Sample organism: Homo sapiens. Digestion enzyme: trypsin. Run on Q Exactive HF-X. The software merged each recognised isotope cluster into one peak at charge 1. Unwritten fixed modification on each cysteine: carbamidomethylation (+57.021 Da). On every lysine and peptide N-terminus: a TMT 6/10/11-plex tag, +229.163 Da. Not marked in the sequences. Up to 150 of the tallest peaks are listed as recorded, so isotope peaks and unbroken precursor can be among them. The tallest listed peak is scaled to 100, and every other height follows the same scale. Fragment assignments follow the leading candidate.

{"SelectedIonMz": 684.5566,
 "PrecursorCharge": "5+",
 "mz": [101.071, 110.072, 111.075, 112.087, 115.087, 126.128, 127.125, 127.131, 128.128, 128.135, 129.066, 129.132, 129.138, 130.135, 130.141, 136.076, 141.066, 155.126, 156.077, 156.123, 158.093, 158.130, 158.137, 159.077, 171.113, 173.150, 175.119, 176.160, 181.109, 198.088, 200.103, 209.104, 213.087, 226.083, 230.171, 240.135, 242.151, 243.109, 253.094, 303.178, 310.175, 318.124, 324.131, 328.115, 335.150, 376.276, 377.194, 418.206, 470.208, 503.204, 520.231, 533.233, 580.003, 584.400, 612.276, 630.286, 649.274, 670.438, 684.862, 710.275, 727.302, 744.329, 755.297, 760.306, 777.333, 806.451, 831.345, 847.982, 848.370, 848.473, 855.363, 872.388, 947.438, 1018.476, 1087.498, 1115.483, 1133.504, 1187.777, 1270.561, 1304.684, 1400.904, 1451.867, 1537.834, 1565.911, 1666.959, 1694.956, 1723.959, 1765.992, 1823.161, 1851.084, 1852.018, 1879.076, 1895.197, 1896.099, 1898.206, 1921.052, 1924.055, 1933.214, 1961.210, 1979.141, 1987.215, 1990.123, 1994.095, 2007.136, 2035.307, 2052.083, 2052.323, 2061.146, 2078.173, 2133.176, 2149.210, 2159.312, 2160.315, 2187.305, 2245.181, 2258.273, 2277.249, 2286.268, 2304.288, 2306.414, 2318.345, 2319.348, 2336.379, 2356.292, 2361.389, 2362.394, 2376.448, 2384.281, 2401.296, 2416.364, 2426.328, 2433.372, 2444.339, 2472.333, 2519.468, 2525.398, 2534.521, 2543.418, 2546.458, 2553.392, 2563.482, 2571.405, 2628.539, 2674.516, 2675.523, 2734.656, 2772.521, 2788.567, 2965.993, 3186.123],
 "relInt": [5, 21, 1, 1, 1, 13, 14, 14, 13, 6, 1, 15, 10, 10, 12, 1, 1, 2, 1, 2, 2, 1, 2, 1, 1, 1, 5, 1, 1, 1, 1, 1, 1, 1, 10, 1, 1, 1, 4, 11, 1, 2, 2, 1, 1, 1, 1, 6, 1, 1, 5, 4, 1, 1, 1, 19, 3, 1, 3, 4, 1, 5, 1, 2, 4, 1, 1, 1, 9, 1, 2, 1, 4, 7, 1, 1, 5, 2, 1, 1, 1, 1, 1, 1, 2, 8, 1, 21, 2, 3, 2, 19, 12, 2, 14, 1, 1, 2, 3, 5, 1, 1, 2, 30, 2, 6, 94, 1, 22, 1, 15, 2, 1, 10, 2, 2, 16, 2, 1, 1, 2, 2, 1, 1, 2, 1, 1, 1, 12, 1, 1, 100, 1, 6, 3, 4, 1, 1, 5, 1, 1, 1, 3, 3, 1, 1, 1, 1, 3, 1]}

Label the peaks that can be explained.
- 175.119: y1 +R
- 335.150: y2 +C
- 520.231: y4 +GQ
- 649.274: y5 +E
- 777.333: y6 +Q
- 848.370: y7 +A
- 947.438: y8 +V
- 1018.476: y9 +A
- 1133.504: y10 +D
- 1270.561: y11 +H
- 1451.867: b6
- 1565.911: b7 +N
- 1694.956: b8 +E
- 847.982: b8 2+
- 1765.992: b9 +A
- 1879.076: b10 +I
- 2007.136: b11 +Q
- 2078.173: b12 +A
- 2149.210: b13 +A
- 2286.268: b14 +H
- 2401.296: b15 +D
- 2472.333: b16 +A
- 2571.405: b17 +V
- 158.093: y1-NH3
- 318.124: y2-NH3
- 503.204: y4-NH3
- 760.306: y6-NH3
- 831.345: y7-NH3
- 1115.483: y10-H2O
- 1990.123: b11-NH3
- 2061.146: b12-NH3
- 2384.281: b15-NH3
- 2553.392: b17-H2O
- 1666.959: a8
- 1851.084: a10
- 1979.141: a11
- 2258.273: a14
- 2444.339: a16
- 2543.418: a17
- 242.151: int AVA
- 324.131: int AHD
- 101.071: Imm-Q
- 110.072: Imm-H
- 112.087: Imm-R-NH3
- 230.171: intact tag
- 126.128: tag reporter
- 127.125: tag reporter
- 127.131: tag reporter
- 128.128: tag reporter
- 128.135: tag reporter
- 129.132: tag reporter
- 129.138: tag reporter
- 130.135: tag reporter
- 130.141: tag reporter
- 111.075: Imm-H 13C

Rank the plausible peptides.
AKCFEKNEAIQAAHDAVAQEGQCR - 99%

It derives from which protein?
Ubiquitin carboxyl-terminal hydrolase isozyme L1 (UCHL1, P09936), residues 130 to 153.

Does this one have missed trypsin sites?
Yes: after K2 and K6 (2 in all).